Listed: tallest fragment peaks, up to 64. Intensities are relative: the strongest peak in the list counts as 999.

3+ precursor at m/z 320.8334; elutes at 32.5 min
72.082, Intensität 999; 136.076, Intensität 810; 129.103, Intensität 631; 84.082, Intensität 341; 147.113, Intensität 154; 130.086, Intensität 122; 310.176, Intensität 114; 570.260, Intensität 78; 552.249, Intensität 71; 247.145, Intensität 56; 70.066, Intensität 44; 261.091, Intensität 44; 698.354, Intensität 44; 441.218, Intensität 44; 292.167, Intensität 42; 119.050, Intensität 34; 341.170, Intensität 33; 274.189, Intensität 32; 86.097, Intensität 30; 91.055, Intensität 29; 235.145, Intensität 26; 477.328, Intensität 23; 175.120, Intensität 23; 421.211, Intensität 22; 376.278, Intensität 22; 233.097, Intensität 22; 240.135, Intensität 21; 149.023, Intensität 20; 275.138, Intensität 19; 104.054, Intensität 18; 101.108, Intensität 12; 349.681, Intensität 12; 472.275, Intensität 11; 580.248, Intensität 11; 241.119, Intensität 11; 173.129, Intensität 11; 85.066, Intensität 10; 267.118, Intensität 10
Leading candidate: VYKEMYK
Certainty: 0.99
Mods: none
Elemental formula: C45H69N9O12S
Calculated monoisotopic mass: 959.4786 Da
Precursor error: -0.3 ppm
Intensity explained: 90%
Backbone bonds with an ion: 5 of 6
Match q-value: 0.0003
Precursor neutral mass: 959.478 Da
Matched peaks: 72.082 = V immonium, 84.082 = K-NH3 immonium, 101.108 = K immonium, 104.054 = M immonium, 129.103 = y_1-H2O, 130.086 = y_1-NH3, 136.076 = Y immonium, 147.113 = y_1, 233.097 = internal EM-CO, 235.145 = a_2, 261.091 = internal EM, 292.167 = y_2-H2O, 310.176 = y_2, 341.170 = y_5-NH3^2+, 349.681 = y_5^2+, 421.211 = internal YKE, 441.218 = y_3, 552.249 = y_4-H2O, 570.260 = y_4, 698.354 = y_5

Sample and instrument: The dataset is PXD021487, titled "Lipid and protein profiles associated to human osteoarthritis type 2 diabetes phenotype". The origin of the sample is Homo sapiens. Human articular cartilage from osteoarthritis patients with or without type 2 diabetes was profiled to find protein (and lipid) differences linked to the metabolic osteoarthritis/diabetes phenotype. The proteomic part uses label-free shotgun LC-MS/MS of cartilage digests. Cartilage proteins digested with trypsin; peptides trapped and separated on a PepMap C18 nano column (180 min acetonitrile gradient), Q Exactive positive mode DDA top-10; label-free quantification in Proteome Discoverer 2.2. Recorded for this sample: material: cartilage; clinical group: osteoarthritis. The proteins underwent trypsin digestion. For these measurements the instrument was Q Exactive and fragmentation was done by HCD.